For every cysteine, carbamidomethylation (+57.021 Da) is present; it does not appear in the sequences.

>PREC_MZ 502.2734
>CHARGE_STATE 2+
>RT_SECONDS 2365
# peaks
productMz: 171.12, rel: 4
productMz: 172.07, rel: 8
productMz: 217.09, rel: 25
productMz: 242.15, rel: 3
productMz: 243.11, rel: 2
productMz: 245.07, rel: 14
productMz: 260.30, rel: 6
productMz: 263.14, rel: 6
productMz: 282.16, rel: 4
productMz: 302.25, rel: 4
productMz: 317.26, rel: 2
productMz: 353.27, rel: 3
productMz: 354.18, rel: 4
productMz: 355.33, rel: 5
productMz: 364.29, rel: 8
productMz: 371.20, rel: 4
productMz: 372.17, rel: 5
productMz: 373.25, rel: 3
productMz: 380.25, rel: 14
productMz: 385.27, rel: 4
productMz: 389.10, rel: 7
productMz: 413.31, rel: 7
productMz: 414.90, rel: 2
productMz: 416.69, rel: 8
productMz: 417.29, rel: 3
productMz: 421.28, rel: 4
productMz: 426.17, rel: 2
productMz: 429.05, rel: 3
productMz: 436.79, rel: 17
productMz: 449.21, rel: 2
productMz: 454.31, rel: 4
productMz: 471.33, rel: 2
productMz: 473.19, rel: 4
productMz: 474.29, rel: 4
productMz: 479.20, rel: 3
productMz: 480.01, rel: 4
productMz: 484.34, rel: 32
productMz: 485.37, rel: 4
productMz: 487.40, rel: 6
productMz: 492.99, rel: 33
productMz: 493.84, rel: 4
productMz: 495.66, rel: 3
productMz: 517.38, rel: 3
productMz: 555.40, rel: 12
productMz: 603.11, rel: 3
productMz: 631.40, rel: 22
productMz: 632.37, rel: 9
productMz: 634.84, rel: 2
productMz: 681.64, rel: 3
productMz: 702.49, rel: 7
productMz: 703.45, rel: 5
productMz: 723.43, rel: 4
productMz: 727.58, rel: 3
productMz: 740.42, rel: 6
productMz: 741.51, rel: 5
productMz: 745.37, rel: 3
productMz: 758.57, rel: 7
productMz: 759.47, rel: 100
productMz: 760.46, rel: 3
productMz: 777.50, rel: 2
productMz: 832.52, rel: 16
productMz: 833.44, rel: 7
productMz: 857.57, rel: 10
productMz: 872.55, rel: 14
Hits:
1) MLGFTHAVK: 0.99
Formula: C46H74N12O11S
Error: +0.2 ppm
Explained intensity: 50%
Bonds covered: 8 of 8
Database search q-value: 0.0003
Species: Bacillus subtilis
Observed mass: 1002.532 Da
Fragment assignments: 217.09 (a2), 245.07 (b2), 302.25 (b3), 317.26 (y3), 421.28 (a4), 436.79 (y8 2+), 449.21 (b4), 454.31 (y4), 492.99 (precursor-H2O 2+), 555.40 (y5), 702.49 (y6), 740.42 (b7-H2O), 758.57 (b7), 759.47 (y7), 760.46 (y7 13C), 857.57 (b8), 872.55 (y8)

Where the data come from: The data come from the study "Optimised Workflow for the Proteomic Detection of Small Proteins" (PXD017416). The sample originates from Bacillus subtilis subsp. subtilis str. 168. Experimental condition: strain: 168 trp+; material: cells; extract: trypsin digest; method: LTQ Orbitrap Elite, CID. Digestion enzyme: trypsin. Peptides were fragmented with CID. Expect fragment mass errors of up to 0.5 m/z.